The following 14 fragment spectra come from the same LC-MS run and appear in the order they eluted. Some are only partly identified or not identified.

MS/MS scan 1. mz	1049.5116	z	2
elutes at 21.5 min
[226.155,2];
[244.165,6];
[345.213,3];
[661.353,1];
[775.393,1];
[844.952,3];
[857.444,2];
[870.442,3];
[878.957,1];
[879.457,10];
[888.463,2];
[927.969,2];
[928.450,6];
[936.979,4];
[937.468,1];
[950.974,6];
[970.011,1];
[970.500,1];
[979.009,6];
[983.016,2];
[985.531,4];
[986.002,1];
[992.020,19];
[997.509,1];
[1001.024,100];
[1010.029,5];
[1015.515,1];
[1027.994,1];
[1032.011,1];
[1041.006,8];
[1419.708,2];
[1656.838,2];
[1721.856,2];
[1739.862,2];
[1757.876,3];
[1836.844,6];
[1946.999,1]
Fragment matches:
- y2+, 244.165
- y3+, 345.213
- y6+, 661.353
- y7+, 775.393
- y9+, 985.531
- y2-H2O+, 226.155
- b10-H3PO4+, 1015.515
- b17-H2O+, 1836.844
- precursor-NH3++, 1041.006
Likeliest peptide: KDSLRGSTTS(+79.97)PLNTSQTPK (50%); or KDSLRGS(+79.97)TTSPLNTSQTPK (15%); or KDS(+79.97)LRGSTTSPLNTSQTPK (10%); or KDSLRGST(+79.97)TSPLNTSQTPK (5%); or none of these (20%)
The peaks do not settle the modification site.
Measured neutral mass: 2097.009 Da

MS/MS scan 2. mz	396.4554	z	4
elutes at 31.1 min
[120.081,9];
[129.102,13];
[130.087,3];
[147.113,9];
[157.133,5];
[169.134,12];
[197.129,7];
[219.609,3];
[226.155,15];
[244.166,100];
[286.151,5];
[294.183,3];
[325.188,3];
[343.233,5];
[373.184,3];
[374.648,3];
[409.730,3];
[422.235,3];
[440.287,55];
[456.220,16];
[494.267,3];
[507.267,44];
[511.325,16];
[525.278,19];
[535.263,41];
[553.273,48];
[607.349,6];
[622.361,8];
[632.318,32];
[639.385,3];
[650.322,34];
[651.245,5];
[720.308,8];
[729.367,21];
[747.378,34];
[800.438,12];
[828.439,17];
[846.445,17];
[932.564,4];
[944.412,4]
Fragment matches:
- y1+, 147.113
- y2+, 244.166
- y3+, 343.233
- y4+, 440.287
- y5+, 511.325
- y6+, 639.385
- y9+, 932.564
- b2+, 286.151
- b3+, 373.184
- b5+, 651.245
- b8+, 944.412
- y1-H2O+, 129.102
- y1-NH3+, 130.087
- y2-H2O+, 226.155
- y6-NH3+, 622.361
- b4-H3PO4+, 456.220
- b5-H3PO4+, 553.273
- b6-H3PO4+, 650.322
- b7-H3PO4+, 747.378
- b8-H3PO4+, 846.445
- int PV-CO, 169.134
- int PV, 197.129
- int PPV, 294.183
- int PVQ, 325.188
Likeliest peptide: REST(+79.97)PPPVQAPVPK (90%)
Monoisotopic mass: 1581.7916 Da; Protein match: Coronin (SMACR_02227, A0A8S8ZN49); Measured neutral mass: 1581.792 Da

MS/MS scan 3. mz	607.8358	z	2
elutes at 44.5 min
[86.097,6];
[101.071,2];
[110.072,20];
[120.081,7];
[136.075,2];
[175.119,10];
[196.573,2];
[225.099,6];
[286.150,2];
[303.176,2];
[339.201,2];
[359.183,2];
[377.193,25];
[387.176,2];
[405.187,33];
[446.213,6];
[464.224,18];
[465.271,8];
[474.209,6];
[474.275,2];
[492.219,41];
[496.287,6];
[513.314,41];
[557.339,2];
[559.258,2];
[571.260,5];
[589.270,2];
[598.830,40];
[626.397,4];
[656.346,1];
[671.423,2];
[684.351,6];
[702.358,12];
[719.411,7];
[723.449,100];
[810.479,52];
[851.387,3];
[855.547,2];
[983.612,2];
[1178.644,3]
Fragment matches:
- y1+, 175.119
- y2+, 303.176
- y4+, 513.314
- y5+, 626.397
- y6+, 723.449
- y7+, 810.479
- y8++, 474.275
- b4+, 405.187
- b5+, 492.219
- b6+, 589.270
- b7+, 702.358
- y2-NH3+, 286.150
- y4-NH3+, 496.287
- y8-H2O++, 465.271
- b4-H2O+, 387.176
- b5-H2O+, 474.209
- b6-H2O+, 571.260
- b7-H2O+, 684.351
- a4+, 377.193
- a5+, 464.224
- precursor-H2O++, 598.830
- int HS, 225.099
- int PLQ, 339.201
- immonium L/I, 86.097
- immonium Q, 101.071
- immonium H, 110.072
Likeliest peptide: IN(-17.03)GHSPIPLQR (70%); or none of these (30%)
Measured neutral mass: 1213.657 Da

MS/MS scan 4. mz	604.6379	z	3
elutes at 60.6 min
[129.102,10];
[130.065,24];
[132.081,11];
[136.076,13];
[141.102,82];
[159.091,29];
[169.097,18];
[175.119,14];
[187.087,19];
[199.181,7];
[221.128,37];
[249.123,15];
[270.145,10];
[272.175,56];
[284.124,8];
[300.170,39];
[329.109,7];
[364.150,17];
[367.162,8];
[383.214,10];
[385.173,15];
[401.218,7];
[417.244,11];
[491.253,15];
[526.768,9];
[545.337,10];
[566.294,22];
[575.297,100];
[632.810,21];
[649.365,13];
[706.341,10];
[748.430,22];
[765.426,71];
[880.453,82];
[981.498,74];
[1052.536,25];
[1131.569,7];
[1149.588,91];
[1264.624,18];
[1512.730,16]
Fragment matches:
- y1+, 175.119
- y3+, 417.244
- y4+, 545.337
- y6+, 765.426
- y6++, 383.214
- y7+, 880.453
- y8+, 981.498
- y8++, 491.253
- y9+, 1052.536
- y9++, 526.768
- y10+, 1149.588
- y10++, 575.297
- y11+, 1264.624
- y11++, 632.810
- y12++, 706.341
- y13+, 1512.730
- b2+, 300.170
- b3+, 401.218
- y10-H2O+, 1131.569
- y10-H2O++, 566.294
- a2+, 272.175
- int PA-CO, 141.102
- int PA, 169.097
- int TF-CO, 221.128
- int TF, 249.123
- int PAT, 270.145
- int DPA, 284.124
- int TFD, 364.150
- int DPAT, 385.173
- immonium Y, 136.076
- immonium W, 159.091
Likeliest peptide: IWTFDPATN(+0.98)GYKLER (99%)
Monoisotopic mass: 1810.8890 Da; Protein match: Protein transport protein SEC13 (SMACR_00646, A0A8S8ZSZ9); Measured neutral mass: 1810.892 Da

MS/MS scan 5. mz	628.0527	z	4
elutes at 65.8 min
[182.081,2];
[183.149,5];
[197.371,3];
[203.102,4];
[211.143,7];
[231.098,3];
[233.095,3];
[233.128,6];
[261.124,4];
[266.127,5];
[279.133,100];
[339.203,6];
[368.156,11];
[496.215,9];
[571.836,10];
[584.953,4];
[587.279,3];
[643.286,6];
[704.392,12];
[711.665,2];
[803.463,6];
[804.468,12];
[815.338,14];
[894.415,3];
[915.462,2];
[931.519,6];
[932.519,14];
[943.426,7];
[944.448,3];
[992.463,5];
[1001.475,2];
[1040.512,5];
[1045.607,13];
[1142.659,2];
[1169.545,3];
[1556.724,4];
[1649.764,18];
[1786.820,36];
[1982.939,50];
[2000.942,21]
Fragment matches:
- y1+, 182.081
- y2+, 279.133
- b2+, 231.098
- b3+, 368.156
- b4+, 496.215
- b5+, 643.286
- b7+, 815.338
- b8+, 943.426
- b14+, 1649.764
- b15+, 1786.820
- b17+, 2000.942
- y2-H2O+, 261.124
- b17-H2O+, 1982.939
- b17-NH3++, 992.463
- a2+, 203.102
- int TM, 233.095
- int HQ, 266.127
Likeliest peptide: TEHQFGDKPYLGFEHITMVPY (99%)
Monoisotopic mass: 2508.1784 Da; Protein match: Probable Xaa-Pro aminopeptidase P (SMACR_08089, A0A8S8ZKU6); Measured neutral mass: 2508.182 Da; Peptide ends: one end was not made by the enzyme

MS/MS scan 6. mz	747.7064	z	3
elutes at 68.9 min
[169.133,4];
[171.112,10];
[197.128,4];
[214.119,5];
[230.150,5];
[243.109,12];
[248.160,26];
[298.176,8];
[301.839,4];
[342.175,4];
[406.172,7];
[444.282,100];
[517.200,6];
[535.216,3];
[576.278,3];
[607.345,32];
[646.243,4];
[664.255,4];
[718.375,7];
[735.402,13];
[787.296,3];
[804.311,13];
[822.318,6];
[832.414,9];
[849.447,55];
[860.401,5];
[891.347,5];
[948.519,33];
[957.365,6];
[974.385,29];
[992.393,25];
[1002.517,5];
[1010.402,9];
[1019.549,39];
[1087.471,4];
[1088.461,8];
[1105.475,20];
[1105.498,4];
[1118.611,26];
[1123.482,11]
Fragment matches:
- y2+, 248.160
- y4+, 444.282
- y5+, 607.345
- y6+, 735.402
- y7+, 849.447
- y8+, 948.519
- y9+, 1019.549
- y10+, 1118.611
- b5+, 535.216
- b6+, 664.255
- b8+, 822.318
- b10+, 1010.402
- b11+, 1123.482
- y2-H2O+, 230.150
- y6-NH3+, 718.375
- y7-NH3+, 832.414
- y9-NH3+, 1002.517
- b5-H2O+, 517.200
- b6-H2O+, 646.243
- b8-H2O+, 804.311
- b9-H2O+, 891.347
- b10-H2O+, 992.393
- b11-H2O+, 1105.475
- int PV-CO, 169.133
- int VA, 171.112
- int PV, 197.128
- int VN, 214.119
- int NQ, 243.109
- int PVT, 298.176
- int VNQ, 342.175
- int NQY, 406.172
Likeliest peptide: N(+0.98)GFNTEGTSTIVAVNQYPVTK (98%)
Monoisotopic mass: 2240.0961 Da; Protein match: Piwi domain-containing protein (SMACR_08605, A0A8S8ZP79); Measured neutral mass: 2240.097 Da

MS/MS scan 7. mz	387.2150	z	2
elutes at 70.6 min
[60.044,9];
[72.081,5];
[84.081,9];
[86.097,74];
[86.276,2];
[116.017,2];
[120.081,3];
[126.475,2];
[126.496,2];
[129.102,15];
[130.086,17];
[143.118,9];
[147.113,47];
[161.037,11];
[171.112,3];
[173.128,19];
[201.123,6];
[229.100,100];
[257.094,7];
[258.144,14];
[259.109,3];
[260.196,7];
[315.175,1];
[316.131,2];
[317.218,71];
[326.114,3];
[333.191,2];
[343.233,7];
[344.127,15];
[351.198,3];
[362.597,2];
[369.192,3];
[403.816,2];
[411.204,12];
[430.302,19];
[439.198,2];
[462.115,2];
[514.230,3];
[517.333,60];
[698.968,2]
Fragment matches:
- y1+, 147.113
- y2+, 260.196
- y3+, 317.218
- y4+, 430.302
- y5+, 517.333
- b2+, 257.094
- b3+, 344.127
- b5+, 514.230
- y1-H2O+, 129.102
- y1-NH3+, 130.086
- b3-H2O+, 326.114
- b4-H2O+, 439.198
- a1+, 116.017
- a2+, 229.100
- a3+, 316.131
- int LG-CO, 143.118
- int LG, 171.112
- int LS-CO, 173.128
- int LS, 201.123
- int SLG, 258.144
- immonium S, 60.044
- immonium K-NH3, 84.081
- immonium L/I, 86.097
Likeliest peptide: C(+39.99)LSLGIK (75%); or none of these (25%)
Measured neutral mass: 772.415 Da

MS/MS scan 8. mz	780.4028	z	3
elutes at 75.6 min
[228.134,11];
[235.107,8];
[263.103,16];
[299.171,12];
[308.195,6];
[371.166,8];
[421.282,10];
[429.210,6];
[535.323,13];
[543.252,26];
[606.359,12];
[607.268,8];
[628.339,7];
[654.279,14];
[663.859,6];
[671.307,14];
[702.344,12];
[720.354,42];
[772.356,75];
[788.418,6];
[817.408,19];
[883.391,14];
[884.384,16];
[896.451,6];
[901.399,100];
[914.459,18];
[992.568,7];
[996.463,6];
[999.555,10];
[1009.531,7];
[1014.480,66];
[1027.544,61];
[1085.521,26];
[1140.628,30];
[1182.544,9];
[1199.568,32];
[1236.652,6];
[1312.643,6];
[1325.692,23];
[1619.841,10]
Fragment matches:
- y4+, 429.210
- y5+, 543.252
- y6+, 671.307
- y7+, 772.356
- y8+, 901.399
- y9+, 1014.480
- y10+, 1085.521
- y11+, 1199.568
- y12+, 1312.643
- y15+, 1619.841
- b2+, 263.103
- b5+, 607.268
- b6+, 720.354
- b7+, 817.408
- b8+, 914.459
- b9+, 1027.544
- b10+, 1140.628
- b12+, 1325.692
- y6-NH3+, 654.279
- y8-H2O+, 883.391
- y8-NH3+, 884.384
- y9-H2O+, 996.463
- y11-NH3+, 1182.544
- b6-H2O+, 702.344
- b8-H2O+, 896.451
- b9-H2O+, 1009.531
- b11-H2O+, 1236.652
- a2+, 235.107
- a9+, 999.555
- int LN, 228.134
- int LNA, 299.171
- int LPP, 308.195
- int LPPI, 421.282
- int PPILN, 535.323
- int PPILNA, 606.359
Likeliest peptide: FDTDKLPPILNALETQNN(-17.03)GQK (50%); or FDTDKLPPILNALETQN(-17.03)NGQK (15%); or FDTDKLPPILNALETQNNGQ(-17.03)K (10%); or none of these (25%)
The peaks do not settle the modification site.
Measured neutral mass: 2338.187 Da

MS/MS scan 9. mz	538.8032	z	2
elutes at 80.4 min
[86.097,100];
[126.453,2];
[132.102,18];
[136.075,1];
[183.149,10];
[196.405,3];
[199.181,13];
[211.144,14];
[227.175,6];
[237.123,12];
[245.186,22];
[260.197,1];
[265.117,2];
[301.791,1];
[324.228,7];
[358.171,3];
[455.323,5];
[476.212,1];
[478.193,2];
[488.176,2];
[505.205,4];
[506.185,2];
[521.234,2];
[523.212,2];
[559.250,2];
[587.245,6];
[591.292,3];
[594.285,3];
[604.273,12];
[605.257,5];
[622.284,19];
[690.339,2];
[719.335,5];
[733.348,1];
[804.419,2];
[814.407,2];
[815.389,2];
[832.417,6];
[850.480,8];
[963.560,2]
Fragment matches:
- y1+, 132.102
- y2+, 245.186
- y4+, 455.323
- b2+, 265.117
- b5+, 523.212
- b6+, 622.284
- b7+, 719.335
- b8+, 832.417
- y2-H2O+, 227.175
- b5-H2O+, 505.205
- b5-NH3+, 506.185
- b6-H2O+, 604.273
- b6-NH3+, 605.257
- b8-H2O+, 814.407
- b8-NH3+, 815.389
- a2+, 237.123
- a6+, 594.285
- a8+, 804.419
- int PI-CO, 183.149
- int PI, 211.144
- int PIL, 324.228
- int GSNV, 358.171
- immonium L/I, 86.097
- immonium Y, 136.075
Likeliest peptide: TYGSNVPILL (99%)
Monoisotopic mass: 1075.5914 Da; Protein match: UTP--glucose-1-phosphate uridylyltransferase (SMACR_04810, A0A8S8ZWD4); Measured neutral mass: 1075.592 Da; Peptide ends: one end was not made by the enzyme

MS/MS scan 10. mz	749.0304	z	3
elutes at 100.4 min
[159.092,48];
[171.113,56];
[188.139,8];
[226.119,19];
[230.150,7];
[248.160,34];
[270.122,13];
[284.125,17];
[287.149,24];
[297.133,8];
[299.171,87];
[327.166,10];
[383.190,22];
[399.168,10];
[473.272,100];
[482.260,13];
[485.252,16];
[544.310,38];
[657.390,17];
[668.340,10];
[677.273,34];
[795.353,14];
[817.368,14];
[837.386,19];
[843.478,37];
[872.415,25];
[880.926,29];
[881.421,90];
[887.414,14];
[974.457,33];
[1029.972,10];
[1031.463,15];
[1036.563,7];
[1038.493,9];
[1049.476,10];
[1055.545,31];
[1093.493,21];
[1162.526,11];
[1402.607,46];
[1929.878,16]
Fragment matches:
- y2+, 248.160
- y4+, 473.272
- y5+, 544.310
- y6+, 657.390
- y7+, 843.478
- y9+, 1055.545
- y15++, 880.926
- b2+, 171.113
- b3+, 299.171
- b4+, 485.252
- b12+, 1402.607
- y2-H2O+, 230.150
- y15-NH3++, 872.415
- y16-NH3+, 1929.878
- int PQ, 226.119
- int PQT, 327.166
- int WPD, 399.168
- immonium W, 159.092
Likeliest peptide: GLQWPGEVVWPDWIAPQTK plus a calcium ion in place of two protons (+37.947 Da), site not determined (90%)
Protein match: alpha-glucosidase (SMACR_08660, A0A8S8ZKC9); Measured neutral mass: 2244.069 Da

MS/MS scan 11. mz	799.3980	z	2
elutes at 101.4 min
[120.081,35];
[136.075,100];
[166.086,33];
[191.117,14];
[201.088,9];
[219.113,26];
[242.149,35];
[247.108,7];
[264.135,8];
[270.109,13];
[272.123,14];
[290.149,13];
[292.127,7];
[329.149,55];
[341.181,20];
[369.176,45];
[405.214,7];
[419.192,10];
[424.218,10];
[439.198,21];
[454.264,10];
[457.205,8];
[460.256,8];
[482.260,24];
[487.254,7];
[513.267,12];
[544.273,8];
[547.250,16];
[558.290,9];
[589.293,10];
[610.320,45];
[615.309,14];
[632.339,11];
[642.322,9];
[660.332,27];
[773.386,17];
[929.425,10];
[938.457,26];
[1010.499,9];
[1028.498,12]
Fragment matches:
- y1+, 166.086
- y2+, 329.149
- y3+, 457.205
- y8+, 938.457
- b2+, 219.113
- b3+, 290.149
- b4+, 419.192
- b6+, 547.250
- b7+, 660.332
- b10+, 929.425
- b11+, 1028.498
- y3-H2O+, 439.198
- b7-H2O+, 642.322
- b11-H2O+, 1010.499
- a2+, 191.117
- a7+, 632.339
- int AE, 201.088
- int IQ, 242.149
- int QY-CO, 264.135
- int PDG, 270.109
- int AEA, 272.123
- int QY, 292.127
- int PDGV, 369.176
- int IQY, 405.214
- int PDGVI, 482.260
- int PDGVIQ, 610.320
- immonium F, 120.081
- immonium Y, 136.075
Likeliest peptide: AFAEAGLPDGVIQYF (99%)
Monoisotopic mass: 1596.7824 Da; Protein match: aldehyde dehydrogenase (NAD(+)) (SMACR_03754, A0A8S8ZIJ7); Measured neutral mass: 1596.781 Da; Peptide ends: one end was not made by the enzyme

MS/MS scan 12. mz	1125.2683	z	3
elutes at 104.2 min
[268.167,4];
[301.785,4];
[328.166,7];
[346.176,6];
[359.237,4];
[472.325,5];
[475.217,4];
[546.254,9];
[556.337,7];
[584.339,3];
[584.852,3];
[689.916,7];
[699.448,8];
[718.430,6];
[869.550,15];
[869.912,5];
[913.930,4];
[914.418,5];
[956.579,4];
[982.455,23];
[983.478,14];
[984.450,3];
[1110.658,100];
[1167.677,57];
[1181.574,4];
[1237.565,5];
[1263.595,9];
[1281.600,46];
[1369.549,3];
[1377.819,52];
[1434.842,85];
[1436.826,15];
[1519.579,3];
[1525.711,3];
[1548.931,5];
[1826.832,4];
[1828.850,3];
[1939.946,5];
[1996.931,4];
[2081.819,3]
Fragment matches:
- y3+, 359.237
- y4+, 472.325
- y6+, 699.448
- y8+, 869.550
- y9+, 956.579
- y11+, 1110.658
- y12+, 1167.677
- y12++, 584.339
- y14+, 1377.819
- y15+, 1434.842
- b9+, 982.455
- b12+, 1281.600
- b14+, 1525.711
- b17+, 1826.832
- b17++, 913.930
- b18+, 1939.946
- b19+, 1996.931
- b12-H2O+, 1263.595
- b16-NH3++, 869.912
- int TPF-H2O, 328.166
- int TPF, 346.176
- int PFTE, 475.217
- int PFTEA, 546.254
Likeliest peptide: KLVGD(-18.01)GEWDPTTPFTEAIGPLGPGSGINILALR (15%); or KLVGDGEWD(-18.01)PTTPFTEAIGPLGPGSGINILALR (15%); or none of these (70%)
The peaks do not settle the modification site.
Measured neutral mass: 3372.783 Da

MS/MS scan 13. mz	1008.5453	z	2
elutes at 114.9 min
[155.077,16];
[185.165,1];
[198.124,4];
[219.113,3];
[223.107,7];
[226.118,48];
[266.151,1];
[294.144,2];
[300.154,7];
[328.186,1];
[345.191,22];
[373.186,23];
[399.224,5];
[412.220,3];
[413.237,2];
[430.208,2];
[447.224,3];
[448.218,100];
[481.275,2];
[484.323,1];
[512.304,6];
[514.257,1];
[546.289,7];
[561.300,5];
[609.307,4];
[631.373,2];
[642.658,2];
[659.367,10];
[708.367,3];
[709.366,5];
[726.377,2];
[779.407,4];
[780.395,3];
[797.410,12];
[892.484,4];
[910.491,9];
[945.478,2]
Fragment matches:
- y2+, 223.107
- y3+, 294.144
- y5+, 448.218
- y6+, 561.300
- b3+, 328.186
- b4+, 399.224
- b5+, 512.304
- b6+, 659.367
- a2+, 185.165
- int AF, 219.113
- int PGA, 226.118
- int LDA, 300.154
- int PGAF, 373.186
- int PSVQ, 412.220
- int LDAL, 413.237
- int DALF, 447.224
Likeliest peptide: VLDALFPSVQGGTVAIPGAFG (90%)
Monoisotopic mass: 2015.0728 Da; Protein match: V-type proton ATPase catalytic subunit A (SMACR_07533, A0A8S8ZUJ3); Measured neutral mass: 2015.076 Da; Peptide ends: one end was not made by the enzyme

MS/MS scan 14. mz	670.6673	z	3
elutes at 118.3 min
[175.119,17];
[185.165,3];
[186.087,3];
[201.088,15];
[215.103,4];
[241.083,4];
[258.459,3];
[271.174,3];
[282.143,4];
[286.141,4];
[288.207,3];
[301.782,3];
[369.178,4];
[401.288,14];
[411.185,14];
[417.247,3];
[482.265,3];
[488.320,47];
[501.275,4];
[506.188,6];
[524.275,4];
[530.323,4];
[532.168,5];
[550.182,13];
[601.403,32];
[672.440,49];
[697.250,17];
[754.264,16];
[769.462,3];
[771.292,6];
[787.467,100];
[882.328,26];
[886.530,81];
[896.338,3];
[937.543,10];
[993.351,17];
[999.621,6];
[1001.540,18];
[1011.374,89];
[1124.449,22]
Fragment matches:
- y1+, 175.119
- y3+, 401.288
- y4+, 488.320
- y5+, 601.403
- y6+, 672.440
- y7+, 787.467
- y8+, 886.530
- y9+, 999.621
- b5+, 550.182
- b6+, 697.250
- b8+, 882.328
- b9+, 1011.374
- b10+, 1124.449
- y2-NH3+, 271.174
- y7-H2O+, 769.462
- b5-H2O+, 532.168
- a2+, 201.088
- int GQ, 186.087
- int VD, 215.103
- int VDA, 286.141
Likeliest peptide: DP(+15.99)SSM(+15.99)FGQEIVDALSIIR (70%); or none of these (30%)
Measured neutral mass: 2008.980 Da

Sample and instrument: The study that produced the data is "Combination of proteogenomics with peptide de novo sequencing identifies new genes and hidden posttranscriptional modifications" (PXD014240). Species of origin: Sordaria macrospora. The sample: strain: R19027 (wild type); genotype: wild type; genome: PRJNA391581; material: mycelium; time: 7 days; medium: BMM liquid medium; method: trypsin digestion, pH 8. Proteins were digested with trypsin.